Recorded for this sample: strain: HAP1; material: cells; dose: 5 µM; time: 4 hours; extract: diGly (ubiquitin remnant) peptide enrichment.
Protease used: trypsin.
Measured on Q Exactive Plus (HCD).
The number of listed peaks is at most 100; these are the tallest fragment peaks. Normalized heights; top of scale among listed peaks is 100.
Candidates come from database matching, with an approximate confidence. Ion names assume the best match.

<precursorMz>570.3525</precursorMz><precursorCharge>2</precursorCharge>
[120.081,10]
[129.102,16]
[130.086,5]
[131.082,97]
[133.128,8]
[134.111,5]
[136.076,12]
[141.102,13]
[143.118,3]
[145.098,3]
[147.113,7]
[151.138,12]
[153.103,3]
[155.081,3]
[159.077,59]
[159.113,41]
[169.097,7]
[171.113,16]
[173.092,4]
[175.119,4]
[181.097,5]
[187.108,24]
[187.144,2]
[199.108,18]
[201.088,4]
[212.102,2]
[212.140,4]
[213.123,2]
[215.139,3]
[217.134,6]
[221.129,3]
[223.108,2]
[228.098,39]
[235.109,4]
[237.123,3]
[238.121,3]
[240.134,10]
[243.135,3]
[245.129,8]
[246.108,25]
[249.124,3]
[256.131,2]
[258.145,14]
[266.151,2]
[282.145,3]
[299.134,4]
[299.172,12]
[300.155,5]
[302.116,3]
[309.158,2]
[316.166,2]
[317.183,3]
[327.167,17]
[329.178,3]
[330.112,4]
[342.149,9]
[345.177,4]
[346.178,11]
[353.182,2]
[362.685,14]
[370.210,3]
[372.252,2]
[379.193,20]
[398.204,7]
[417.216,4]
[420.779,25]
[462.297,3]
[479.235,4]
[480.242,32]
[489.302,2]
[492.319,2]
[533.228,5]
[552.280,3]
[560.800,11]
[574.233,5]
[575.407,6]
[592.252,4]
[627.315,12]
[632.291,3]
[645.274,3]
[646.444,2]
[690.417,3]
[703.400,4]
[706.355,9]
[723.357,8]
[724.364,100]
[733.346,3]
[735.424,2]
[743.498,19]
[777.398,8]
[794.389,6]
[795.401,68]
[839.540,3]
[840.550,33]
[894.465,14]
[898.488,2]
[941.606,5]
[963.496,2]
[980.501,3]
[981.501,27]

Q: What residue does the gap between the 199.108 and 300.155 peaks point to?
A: Peak-to-peak difference 101.047; matches threonine (T), residue mass 101.048.

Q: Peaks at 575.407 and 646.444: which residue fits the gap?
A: The gap comes to 71.037. The residue that fits is alanine (A), residue mass 71.037.

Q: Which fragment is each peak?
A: y1-H2O (133.128), y1-NH3 (134.111), y1 (151.138), a2 (171.113), b2-H2O (181.097), b2 (199.108), b3-H2O (282.145), b3 (300.155), y7^2+ (372.252), y8^2+ (420.779), y9-H2O^2+ (462.297), y5 (575.407), y6 (646.444), y7 (743.498), y8 (840.550), y9 (941.606)

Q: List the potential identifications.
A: TPTPPAPTLLK[Label:2H(4)]
Match confidence: secure, 99%

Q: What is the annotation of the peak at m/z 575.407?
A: The signal at m/z 575.407 is annotated y5: the last 5 residues (PTLLK), charge 1+.

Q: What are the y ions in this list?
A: y1, y5, y6, y7, y8 and y9.

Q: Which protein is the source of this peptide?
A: Nuclear receptor coactivator 6 (NCOA6, Q14686), residues 1878 to 1888.

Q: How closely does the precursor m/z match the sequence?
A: The error is +0.4 ppm, given a calculated m/z of 570.3523.